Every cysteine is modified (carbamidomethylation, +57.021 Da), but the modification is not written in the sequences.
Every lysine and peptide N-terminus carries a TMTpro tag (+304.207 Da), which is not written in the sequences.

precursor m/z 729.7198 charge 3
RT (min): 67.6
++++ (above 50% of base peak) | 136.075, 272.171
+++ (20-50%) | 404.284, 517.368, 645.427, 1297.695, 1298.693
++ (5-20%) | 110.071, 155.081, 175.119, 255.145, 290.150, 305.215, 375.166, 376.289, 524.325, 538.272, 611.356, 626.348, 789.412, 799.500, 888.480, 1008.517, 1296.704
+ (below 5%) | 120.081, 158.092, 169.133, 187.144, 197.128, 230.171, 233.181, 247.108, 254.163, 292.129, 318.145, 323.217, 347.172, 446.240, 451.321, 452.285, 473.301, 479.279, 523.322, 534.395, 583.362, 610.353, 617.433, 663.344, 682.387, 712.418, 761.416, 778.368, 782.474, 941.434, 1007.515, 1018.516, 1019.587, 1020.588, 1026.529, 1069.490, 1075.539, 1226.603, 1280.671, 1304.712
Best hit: VIQPGYGVQYDYLDPR 99%
Mods: only the fixed ones
Chemical formula: C95[13C]7H152N22[15N]2O29
Calculated mass: 2186.1333 Da
Matched intensity: 59%
Backbone bonds with an ion: 11 of 15
Measured neutral mass: 2186.138 Da
Order taken from the database: P4-G5, Y6-G7, Y12-D14
Peak labels: 136.075 immonium Y, 155.081 internal PG, 158.092 y1-NH3+, 175.119 y1+, 254.163 y2-H2O+, 255.145 y2-NH3+, 272.171 y2+, 292.129 internal QY, 305.215 cleaved tag, 318.145 internal PGY, 375.166 internal PGYG, 376.289 a1+, 404.284 b1+, 517.368 b2+, 617.433 a3+, 645.427 b3+, 663.344 y5+, 778.368 y6+, 782.474 b5-NH3+, 799.500 b5+, 941.434 y7+, 1019.587 b7+, 1020.588 b7+ iso1, 1069.490 y8+

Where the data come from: Sample origin: Homo sapiens. Experimental condition: material: cells. Proteins were proteolysed with trypsin. The technique used to fragment the peptides was HCD.